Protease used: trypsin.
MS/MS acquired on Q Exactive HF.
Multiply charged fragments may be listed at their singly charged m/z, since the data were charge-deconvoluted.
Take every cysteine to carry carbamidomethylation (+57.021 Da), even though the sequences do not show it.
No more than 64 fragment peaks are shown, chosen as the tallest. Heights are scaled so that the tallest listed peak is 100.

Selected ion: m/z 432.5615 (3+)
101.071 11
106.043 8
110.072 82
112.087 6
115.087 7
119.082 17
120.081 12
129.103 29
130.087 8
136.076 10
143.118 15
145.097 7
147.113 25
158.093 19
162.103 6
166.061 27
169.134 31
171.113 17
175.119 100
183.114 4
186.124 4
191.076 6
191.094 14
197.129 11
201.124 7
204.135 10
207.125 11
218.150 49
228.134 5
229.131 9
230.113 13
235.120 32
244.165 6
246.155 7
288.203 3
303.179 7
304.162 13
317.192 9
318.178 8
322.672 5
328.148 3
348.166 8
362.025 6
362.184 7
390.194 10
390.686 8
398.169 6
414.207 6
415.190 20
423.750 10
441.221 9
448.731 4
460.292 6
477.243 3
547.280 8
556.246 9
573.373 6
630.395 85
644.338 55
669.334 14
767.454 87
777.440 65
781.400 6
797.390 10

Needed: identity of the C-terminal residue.
Arginine, symbol R.

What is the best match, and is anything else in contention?
TQVAVQLDHER - 99%

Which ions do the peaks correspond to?
mz,ion
101.071,immonium Q
110.072,immonium H
112.087,immonium R-NH3
158.093,y1-NH3+
175.119,y1+
230.113,b2+
304.162,y2+
390.194,y6-H2O++
390.686,y6-NH3++
441.221,y3+
448.731,y7++
556.246,y4+
669.334,y5+
797.390,y6+

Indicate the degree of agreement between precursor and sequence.
m/z (calc) = 432.5616; error = -0.2 ppm.

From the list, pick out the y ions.
y1, y2, y3, y4, y5, y6 and y7.

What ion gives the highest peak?
m/z 175.119 is assigned as y1+, that is, the last residue (R), charge 1+.